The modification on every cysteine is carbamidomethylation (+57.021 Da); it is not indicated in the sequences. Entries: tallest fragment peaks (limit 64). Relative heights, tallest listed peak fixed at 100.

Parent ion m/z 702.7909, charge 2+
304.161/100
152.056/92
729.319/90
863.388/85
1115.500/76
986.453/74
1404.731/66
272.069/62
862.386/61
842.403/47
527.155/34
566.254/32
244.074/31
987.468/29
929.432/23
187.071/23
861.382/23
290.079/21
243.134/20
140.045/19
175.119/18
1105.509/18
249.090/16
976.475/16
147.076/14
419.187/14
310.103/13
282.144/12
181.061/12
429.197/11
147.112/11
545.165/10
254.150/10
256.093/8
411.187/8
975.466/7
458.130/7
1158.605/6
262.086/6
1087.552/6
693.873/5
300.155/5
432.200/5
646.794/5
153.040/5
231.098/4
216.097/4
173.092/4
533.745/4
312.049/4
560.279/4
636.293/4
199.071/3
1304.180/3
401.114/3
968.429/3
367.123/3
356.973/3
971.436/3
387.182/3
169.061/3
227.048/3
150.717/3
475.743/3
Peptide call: ECEGSLYFDER (high, 99%)
PTMs: only the fixed ones; Elemental formula: C59H85N15O23S; Calculated mass: 1403.5663 Da; Precursor error: +0.6 ppm; Bond coverage: 9 of 10; Species: Caenorhabditis elegans; Precursor neutral mass: 1403.567 Da; Residues the ladder does not order: E1-C2
Assigned peaks:
| m/z | ion |
|---|---|
| 175.119 | y1+ |
| 304.161 | y2+ |
| 419.187 | y3+ |
| 566.254 | y4+ |
| 729.319 | y5+ |
| 842.403 | y6+ |
| 929.432 | y7+ |
| 986.453 | y8+ |
| 1115.500 | y9+ |
| 290.079 | b2+ |
| 272.069 | b2-H2O+ |
| 401.114 | b3-H2O+ |
| 458.130 | b4-H2O+ |
| 545.165 | b5-H2O+ |
| 262.086 | a2+ |
| 169.061 | int(EG-H2O) |
| 187.071 | int(EG) |

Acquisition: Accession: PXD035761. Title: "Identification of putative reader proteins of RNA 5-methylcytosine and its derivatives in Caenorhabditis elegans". Biological source: Caenorhabditis elegans. Recorded for this sample: material: whole worm lysate, RNA bait pulldown; time: gravid adult; medium: NGM plates with E. coli HB101. Digestion: trypsin. Note that the instrument was Q Exactive. Fragment m/z values are singly charged equivalents where a charge could be assigned, and as recorded otherwise.